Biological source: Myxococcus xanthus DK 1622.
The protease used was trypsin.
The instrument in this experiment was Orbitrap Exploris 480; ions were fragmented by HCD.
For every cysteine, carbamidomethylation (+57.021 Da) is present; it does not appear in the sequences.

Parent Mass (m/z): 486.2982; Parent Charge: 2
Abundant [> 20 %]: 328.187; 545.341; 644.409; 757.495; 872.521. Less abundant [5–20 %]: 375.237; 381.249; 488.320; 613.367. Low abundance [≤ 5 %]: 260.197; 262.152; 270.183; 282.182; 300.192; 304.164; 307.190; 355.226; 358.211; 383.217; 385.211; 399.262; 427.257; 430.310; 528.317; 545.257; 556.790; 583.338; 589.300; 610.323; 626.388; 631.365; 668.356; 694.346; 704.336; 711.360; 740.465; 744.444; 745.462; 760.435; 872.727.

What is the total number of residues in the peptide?
9 residues.

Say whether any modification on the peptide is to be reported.
No reportable modification.

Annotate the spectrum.
262.152: y2 | 375.237: y3 | 488.320: y4 | 545.341: y5 | 644.409: y6 | 757.495: y7 | 872.521: y8 | 328.187: b3 | 427.257: b4 | 358.211: y3-NH3 | 528.317: y5-NH3 | 740.465: y7-NH3 | 300.192: a3 | 399.262: a4 | 270.183: LVG internal | 385.211: DLVG internal

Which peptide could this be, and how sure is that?
VDLVGLISR
Match confidence: confident, 99%
Alternatives: none